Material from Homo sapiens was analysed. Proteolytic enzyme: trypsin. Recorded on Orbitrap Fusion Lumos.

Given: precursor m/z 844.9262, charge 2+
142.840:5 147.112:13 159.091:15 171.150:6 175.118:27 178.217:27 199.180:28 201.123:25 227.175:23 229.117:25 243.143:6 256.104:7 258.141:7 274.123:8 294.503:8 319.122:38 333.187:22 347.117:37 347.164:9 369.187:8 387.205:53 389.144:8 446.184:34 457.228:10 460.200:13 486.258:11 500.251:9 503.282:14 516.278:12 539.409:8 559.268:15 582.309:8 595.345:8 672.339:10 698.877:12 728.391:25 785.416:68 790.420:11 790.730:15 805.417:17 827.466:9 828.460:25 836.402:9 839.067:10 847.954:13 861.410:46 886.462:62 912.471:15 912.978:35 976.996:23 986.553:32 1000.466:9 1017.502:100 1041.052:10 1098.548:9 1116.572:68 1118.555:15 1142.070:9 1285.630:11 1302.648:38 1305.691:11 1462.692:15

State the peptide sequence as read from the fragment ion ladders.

The precursor ion (m/z 844.9262, charge 2+) has a neutral mass of 1687.838 Da.

y series, read from the C-terminus, beginning at water plus a proton (19.018):
y1 147.112: +128.094 = K
y(n) 503.282: +356.170 = a stretch that the mass alone does not identify
y(n) 728.391: +225.109 = a gap that may be P + Q (this step gives no order)
y(n) 785.416: +57.025 = G
y(n) 886.462: +101.046 = T
y(n) 1017.502: +131.040 = M
y(n) 1116.572: +99.070 = V
y(n) 1302.648: +186.076 = W
y(n) 1462.692: +160.044 = C(+57.02)
Difference between MH+ and the last y ion: 226.15 = possibly L/I + L/I

Stepping through the b ions from the N-terminus, beginning from a proton (1.007):
b2 227.175: +226.168 = possibly L/I + L/I
b3 387.205: +160.030 = C(+57.02)

Sequence with mass gaps: <226.168>C(cam)WVMTG<225.109><356.170>K.

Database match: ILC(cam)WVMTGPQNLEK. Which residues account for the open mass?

226.168 Da is IL, whose residues add up to 226.168.
225.109 Da is PQ, whose residues add up to 225.111.
356.170 Da is NLE, whose residues add up to 356.170.
The whole peptide comes to 1687.843 Da, against 1687.838 measured.

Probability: 99%
Peaks accounted for: {"1017.502": "y9", "1116.572": "y10", "785.416": "y7", "886.462": "y8", "387.205": "b3", "1302.648": "y11", "319.122": "internal C(cam)W-CO", "347.117": "internal C(cam)W", "446.184": "internal C(cam)WV", "199.180": "a2", "728.391": "y6", "227.175": "b2", "159.091": "W immonium", "559.268": "internal LC(cam)WV", "1462.692": "y12", "503.282": "y4", "460.200": "internal LC(cam)W", "147.112": "y1", "1285.630": "y11-NH3", "486.258": "y4-NH3", "1098.548": "y10-H2O", "1000.466": "y9-NH3", "500.251": "y9-H2O++", "836.402": "precursor-NH3++", "274.123": "internal LC(cam)", "258.141": "y2-H2O"}